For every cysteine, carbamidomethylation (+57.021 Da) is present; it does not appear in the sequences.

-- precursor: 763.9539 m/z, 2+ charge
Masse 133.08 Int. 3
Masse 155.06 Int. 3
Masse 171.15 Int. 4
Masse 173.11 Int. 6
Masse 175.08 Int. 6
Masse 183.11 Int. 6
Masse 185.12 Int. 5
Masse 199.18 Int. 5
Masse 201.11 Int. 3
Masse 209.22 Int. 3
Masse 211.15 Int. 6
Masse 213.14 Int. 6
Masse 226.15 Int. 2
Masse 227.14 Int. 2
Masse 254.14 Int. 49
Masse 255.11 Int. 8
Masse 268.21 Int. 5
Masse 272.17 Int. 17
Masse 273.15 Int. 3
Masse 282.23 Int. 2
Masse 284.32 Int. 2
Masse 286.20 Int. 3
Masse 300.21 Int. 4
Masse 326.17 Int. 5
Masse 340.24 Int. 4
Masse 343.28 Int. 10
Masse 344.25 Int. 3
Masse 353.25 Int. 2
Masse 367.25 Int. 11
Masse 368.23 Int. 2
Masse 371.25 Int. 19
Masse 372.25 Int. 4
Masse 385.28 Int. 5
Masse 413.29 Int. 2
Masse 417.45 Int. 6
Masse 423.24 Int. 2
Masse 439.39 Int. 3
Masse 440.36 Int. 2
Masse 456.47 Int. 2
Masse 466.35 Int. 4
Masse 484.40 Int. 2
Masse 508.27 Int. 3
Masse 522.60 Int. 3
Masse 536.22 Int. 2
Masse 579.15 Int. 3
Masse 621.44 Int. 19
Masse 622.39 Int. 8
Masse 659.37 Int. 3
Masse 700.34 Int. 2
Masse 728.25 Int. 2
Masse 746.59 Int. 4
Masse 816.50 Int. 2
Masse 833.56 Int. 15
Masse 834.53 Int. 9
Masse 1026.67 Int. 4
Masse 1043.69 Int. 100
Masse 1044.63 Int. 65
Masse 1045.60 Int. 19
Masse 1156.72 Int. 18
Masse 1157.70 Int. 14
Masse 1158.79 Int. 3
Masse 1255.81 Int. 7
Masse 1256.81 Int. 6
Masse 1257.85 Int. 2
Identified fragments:
175.08 y1+ +R
508.27 y4+ +YGI
621.44 y5+ +L
833.56 y7+ +PD
417.45 y7++
1043.69 y9+ +PL
1156.72 y10+ +L
1255.81 y11+ +V
173.11 b2+ +AT
272.17 b3+ +V
371.25 b4+ +V
484.40 b5+ +L
816.50 y7-NH3+
1026.67 y9-NH3+
155.06 b2-H2O+
254.14 b3-H2O+
353.25 b4-H2O+
466.35 b5-H2O+
343.28 a4+
372.25 b4+ 13C
622.39 y5+ 13C
834.53 y7+ 13C
1044.63 y9+ 13C
1157.70 y10+ 13C
1256.81 y11+ 13C
Proposed peptide: ATVVLPLPDLYGIR - secure, 99%
Mods: none; Chemical formula: C72H119N17O19; Monoisotopic mass: 1525.8868 Da; Mass error: +4.2 ppm; Share of listed intensity explained: 72%; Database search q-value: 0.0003; Protein match: RNA editing associated helicase 2 (REH2, Q581T1); Position in protein: 444-457; Species: Trypanosoma brucei; Measured neutral mass: 1525.893 Da; Order not shown by the fragments: A1-T2, P6-L7, P8-D9, Y11-I13

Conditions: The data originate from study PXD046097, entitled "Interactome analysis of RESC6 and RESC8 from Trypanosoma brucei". Source species: Trypanosoma brucei. The sample: strain: procyclic form 29-13; material: mitochondrial extract; extract: streptavidin pulldown of biotinylated proteins; genotype: RESC6-TurboID, RESC14 RNAi. Enzyme used for proteolysis: trypsin. Instrument = Orbitrap Fusion Lumos; fragmentation = HCD. The fragment scans are low resolution (about ±0.5 m/z).